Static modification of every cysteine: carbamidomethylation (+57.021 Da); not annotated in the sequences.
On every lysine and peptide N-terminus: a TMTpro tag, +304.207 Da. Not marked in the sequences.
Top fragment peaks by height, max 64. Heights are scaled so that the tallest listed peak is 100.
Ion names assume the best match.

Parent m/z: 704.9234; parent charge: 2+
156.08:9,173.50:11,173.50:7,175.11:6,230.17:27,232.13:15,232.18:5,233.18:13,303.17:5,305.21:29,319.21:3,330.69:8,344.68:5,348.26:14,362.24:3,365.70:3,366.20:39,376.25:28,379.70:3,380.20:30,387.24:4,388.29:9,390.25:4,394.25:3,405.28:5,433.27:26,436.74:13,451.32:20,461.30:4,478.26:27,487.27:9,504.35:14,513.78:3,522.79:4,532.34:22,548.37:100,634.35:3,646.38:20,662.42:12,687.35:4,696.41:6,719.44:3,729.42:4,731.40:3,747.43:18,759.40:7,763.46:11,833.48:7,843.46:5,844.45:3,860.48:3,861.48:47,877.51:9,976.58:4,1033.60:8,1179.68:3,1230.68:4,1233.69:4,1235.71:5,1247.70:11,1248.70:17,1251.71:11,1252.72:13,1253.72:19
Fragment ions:
m/z 451.32: y1
m/z 548.37: y2
m/z 662.42: y3
m/z 763.46: y4
m/z 877.51: y5
m/z 976.58: y6
m/z 1033.60: y7
m/z 376.25: b1
m/z 433.27: b2
m/z 532.34: b3
m/z 646.38: b4
m/z 747.43: b5
m/z 861.48: b6
m/z 860.48: y5-NH3
m/z 729.42: b5-H2O
m/z 843.46: b6-H2O
m/z 844.45: b6-NH3
m/z 348.26: a1
m/z 405.28: a2
m/z 504.35: a3
m/z 719.44: a5
m/z 833.48: a6
m/z 696.41: prec-NH3++
m/z 305.21: cleaved tag
Ranking:
#1 AGVNTNPK (99%)
Precursor mass error: -0.6 ppm; Bond coverage: 7 of 7; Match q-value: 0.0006; Protein match: Thioredoxin reductase 2, mitochondrial (Txnrd2, Q9Z0J5); Measured neutral mass: 1407.832 Da; Residues the ladder does not order: none

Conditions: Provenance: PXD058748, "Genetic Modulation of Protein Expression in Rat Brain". The sample derives from Rattus norvegicus. Proteolysis: trypsin. For these measurements the instrument was Orbitrap Fusion and fragmentation was done by HCD.